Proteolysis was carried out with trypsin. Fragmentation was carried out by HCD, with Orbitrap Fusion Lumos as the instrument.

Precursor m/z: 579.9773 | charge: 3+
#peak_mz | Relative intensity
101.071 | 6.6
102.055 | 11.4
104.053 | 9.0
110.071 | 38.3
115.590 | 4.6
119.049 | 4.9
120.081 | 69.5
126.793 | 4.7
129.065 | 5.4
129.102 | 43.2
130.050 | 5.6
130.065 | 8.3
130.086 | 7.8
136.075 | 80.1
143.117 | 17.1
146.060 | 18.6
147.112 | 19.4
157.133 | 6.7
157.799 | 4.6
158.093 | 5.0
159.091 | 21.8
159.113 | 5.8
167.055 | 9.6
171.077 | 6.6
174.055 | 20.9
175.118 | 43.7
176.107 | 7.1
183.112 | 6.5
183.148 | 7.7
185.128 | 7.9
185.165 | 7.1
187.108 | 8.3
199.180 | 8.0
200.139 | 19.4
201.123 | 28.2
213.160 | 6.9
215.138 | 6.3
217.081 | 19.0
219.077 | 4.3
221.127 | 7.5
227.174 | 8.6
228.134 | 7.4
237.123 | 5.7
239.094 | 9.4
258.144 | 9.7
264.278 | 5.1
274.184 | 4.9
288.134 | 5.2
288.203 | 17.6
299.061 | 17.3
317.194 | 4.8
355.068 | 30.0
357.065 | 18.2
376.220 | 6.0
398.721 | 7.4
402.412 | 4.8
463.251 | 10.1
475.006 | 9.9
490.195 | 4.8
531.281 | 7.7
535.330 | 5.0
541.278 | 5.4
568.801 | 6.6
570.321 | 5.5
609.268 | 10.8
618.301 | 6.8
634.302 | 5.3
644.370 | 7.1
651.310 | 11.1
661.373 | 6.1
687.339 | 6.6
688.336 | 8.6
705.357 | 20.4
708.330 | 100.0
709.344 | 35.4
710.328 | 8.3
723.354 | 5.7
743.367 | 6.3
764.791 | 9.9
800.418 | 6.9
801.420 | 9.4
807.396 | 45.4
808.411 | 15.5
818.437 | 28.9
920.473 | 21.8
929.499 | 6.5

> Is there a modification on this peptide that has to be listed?
No reportable modification.

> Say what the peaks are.
147.112 = y1 +K, 376.220 = y3 +TQ, 463.251 = y4 +S, 651.310 = y6 +GM, 708.330 = y7 +G, 807.396 = y8 +V, 920.473 = y9 +L, 705.357 = b7, 818.437 = b8 +I, 129.102 = y1-H2O, 130.086 = y1-NH3, 258.144 = y2-NH3, 288.134 = b3-H2O, 687.339 = b7-H2O, 688.336 = b7-NH3, 800.418 = b8-H2O, 801.420 = b8-NH3, 221.127 = a2, 101.071 = imm Q, 104.053 = imm M, 120.081 = imm F

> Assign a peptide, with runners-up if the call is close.
FTGINTAILVGGMSTQK
ID confidence: 99%

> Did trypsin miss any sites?
No site was missed.

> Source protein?
ATP-dependent RNA helicase DDX24 (Ddx24, Q9ESV0), residues 413 to 429.

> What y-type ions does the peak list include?
y1, y3, y4, y6, y7, y8 and y9.

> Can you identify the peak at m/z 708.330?
The ion y7 gives the peak at m/z 708.330; it corresponds to the last 7 residues (GGMSTQK), charge 1+.